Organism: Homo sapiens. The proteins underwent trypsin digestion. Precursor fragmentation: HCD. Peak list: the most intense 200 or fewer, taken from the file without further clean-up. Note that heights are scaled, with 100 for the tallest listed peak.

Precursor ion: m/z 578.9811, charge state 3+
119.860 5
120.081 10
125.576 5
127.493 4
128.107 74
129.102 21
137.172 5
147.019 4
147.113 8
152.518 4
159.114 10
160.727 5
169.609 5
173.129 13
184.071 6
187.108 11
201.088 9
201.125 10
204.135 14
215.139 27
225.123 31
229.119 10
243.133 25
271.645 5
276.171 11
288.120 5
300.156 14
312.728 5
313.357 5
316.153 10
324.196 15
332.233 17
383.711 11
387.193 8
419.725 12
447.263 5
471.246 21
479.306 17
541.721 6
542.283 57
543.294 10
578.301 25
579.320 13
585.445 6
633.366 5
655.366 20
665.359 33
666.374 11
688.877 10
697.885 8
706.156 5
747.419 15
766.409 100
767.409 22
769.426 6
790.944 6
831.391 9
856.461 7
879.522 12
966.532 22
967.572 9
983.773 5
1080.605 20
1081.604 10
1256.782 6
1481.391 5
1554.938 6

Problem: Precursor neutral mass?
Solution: Neutral mass = 3 × (m/z − 1.00728) = 1733.921 Da.

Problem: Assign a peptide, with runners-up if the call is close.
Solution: [Acetyl]-LSVEALNSLTGEFKGK (0.99)

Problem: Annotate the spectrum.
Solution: imm. F = 120.081 | a1 = 128.107 | y1-H2O = 129.102 | y1 = 147.113 | int SL-CO = 173.129 | y2-NH3 = 187.108 | int EA = 201.088 | int SL = 201.125 | y2 = 204.135 | a2 = 215.139 | b2-H2O = 225.123 | int VE = 229.119 | b2 = 243.133 | int FK = 276.171 | int TGE = 288.120 | int VEA = 300.156 | int SVE = 316.153 | b3-H2O = 324.196 | y3 = 332.233 | y7(2+) = 383.711 | b4 = 471.246 | y4 = 479.306 | b5 = 542.283 | b6 = 655.366 | y6 = 665.359 | y7 = 766.409 | y7+i = 767.409 | y9 = 966.532

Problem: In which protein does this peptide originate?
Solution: Creatine kinase M-type (CKM, P06732), residues 157 to 172.

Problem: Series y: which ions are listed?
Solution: y1, y2, y3, y4, y6, y7 and y9.